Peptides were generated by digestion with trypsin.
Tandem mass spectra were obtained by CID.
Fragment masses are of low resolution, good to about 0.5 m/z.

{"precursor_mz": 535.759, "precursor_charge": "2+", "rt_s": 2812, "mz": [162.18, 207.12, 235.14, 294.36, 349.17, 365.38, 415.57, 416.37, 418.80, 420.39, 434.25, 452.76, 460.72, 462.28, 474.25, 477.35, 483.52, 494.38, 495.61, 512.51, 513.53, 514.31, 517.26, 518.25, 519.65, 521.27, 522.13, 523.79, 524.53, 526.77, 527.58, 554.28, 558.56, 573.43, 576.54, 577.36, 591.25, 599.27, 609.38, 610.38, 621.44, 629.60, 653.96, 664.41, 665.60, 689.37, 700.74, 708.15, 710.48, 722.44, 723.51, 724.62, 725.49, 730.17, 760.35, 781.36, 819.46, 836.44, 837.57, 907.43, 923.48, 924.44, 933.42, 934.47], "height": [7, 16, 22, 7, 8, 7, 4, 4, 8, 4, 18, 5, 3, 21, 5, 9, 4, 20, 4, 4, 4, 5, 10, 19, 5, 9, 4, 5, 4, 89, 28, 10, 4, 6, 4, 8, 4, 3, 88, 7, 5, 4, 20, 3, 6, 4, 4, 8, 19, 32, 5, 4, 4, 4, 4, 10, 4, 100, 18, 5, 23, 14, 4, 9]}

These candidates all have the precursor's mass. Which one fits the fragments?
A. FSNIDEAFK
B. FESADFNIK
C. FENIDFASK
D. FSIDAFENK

Answer: A

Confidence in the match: 99%
Peak annotations:
mz,ion
207.12,a(2)
235.14,b(2)
294.36,y(2)
349.17,b(3)
365.38,y(3)
418.80,y(7)^2
434.25,a(4)
462.28,b(4)
477.35,y(4)-NH3
494.38,y(4)
526.77,precursor-H2O^2
577.36,b(5)
591.25,y(5)-H2O
609.38,y(5)
610.38,y(5)+i
689.37,b(6)-NH3
722.44,y(6)
723.51,y(6)+i
760.35,b(7)-NH3
819.46,y(7)-NH3
836.44,y(7)
837.57,y(7)+i
907.43,b(8)-NH3
923.48,y(8)